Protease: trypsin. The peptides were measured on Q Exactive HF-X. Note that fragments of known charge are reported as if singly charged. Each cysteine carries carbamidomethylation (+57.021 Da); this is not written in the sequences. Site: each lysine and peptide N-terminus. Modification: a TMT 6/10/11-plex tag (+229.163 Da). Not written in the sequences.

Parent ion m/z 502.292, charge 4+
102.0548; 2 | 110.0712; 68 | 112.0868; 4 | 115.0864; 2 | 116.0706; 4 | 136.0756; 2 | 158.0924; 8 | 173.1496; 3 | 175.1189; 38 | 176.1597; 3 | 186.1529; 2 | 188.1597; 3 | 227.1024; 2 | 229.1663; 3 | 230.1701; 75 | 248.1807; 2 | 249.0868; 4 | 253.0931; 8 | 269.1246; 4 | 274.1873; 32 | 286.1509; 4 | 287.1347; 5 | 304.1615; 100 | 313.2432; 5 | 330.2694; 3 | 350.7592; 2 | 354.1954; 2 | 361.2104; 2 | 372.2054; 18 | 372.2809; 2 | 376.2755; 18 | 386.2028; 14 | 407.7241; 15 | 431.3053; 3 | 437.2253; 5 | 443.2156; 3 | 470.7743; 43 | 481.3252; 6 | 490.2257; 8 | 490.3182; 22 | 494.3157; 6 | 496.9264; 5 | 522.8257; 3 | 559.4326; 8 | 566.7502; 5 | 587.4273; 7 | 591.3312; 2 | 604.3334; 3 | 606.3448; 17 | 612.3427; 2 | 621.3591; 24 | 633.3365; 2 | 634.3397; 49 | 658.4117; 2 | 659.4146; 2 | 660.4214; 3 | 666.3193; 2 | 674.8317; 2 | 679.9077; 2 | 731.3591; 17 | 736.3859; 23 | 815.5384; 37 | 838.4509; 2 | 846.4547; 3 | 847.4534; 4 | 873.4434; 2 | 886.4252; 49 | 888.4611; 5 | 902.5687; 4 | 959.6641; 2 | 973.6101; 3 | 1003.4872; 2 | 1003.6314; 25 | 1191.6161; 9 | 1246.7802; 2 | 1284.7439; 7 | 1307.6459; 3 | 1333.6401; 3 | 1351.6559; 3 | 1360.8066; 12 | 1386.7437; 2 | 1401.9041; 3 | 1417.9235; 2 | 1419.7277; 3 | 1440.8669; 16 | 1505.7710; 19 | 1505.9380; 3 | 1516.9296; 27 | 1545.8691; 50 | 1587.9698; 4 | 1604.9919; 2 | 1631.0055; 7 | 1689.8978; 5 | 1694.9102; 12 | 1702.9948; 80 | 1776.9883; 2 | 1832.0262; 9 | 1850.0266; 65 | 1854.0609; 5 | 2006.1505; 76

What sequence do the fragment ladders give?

Precursor at m/z 502.292 and 4+, hence neutral mass 2005.139 Da.

y ladder from the C-terminus, baseline water + proton = 19.018:
y1 175.1189: +156.1011 = R
y2 304.1615: +129.0426 = E
y? 490.2257: +186.0642 = a gap, perhaps W, or A + D, or E + G
y? 1191.6161: +701.3904 = a gap that this step does not resolve
y? 1419.7277: +228.1116 = a gap, perhaps D + L/I, or E + V, or M + P
How far from the last y ion to MH+? 586.42 = K(+229.16) with the terminal +229.16

The b series is read from the N-terminus and starts from a proton (1.007):
b1 587.4273: +586.4200 = K(+229.16) with the terminal +229.16
b3 815.5384: +228.1111 = a gap, perhaps D + L/I, or E + V, or M + P
b4 902.5687: +87.0303 = S
b5 973.6101: +71.0414 = A
b7 1401.9041: +428.2940 = a gap, perhaps A + K(+229.16)
b8 1516.9296: +115.0255 = D
b9 1587.9698: +71.0402 = A
b10 1702.9948: +115.0250 = D
b11 1832.0262: +129.0314 = E
Remaining mass between the last b ion and MH+ - H2O: 156.11 = R

The steps fix K<228.1111>SA<428.2940>DADER, where a mass stands for residues that they leave open.

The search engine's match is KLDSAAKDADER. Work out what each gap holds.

Gap 228.1111 -> LD (228.111)
Gap 428.2940 -> AK(tmt) (428.295)
Total: 2005.141 Da calculated, 2005.139 Da from the precursor.

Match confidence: 0.99
Peaks accounted for:
mz,ion
102.0548,E immonium
112.0868,R-NH3 immonium
158.0924,y1-NH3
175.1189,y1
230.1701,intact tag
286.1509,y2-H2O
287.1347,y2-NH3
304.1615,y2
350.7592,b2++
490.2257,y4
522.8257,b6++
559.4326,a1
587.4273,b1
815.5384,b3
902.5687,b4
973.6101,b5
1191.6161,y9
1401.9041,b7
1419.7277,y11
1516.9296,b8
1587.9698,b9
1702.9948,b10
1832.0262,b11
2006.1505,prec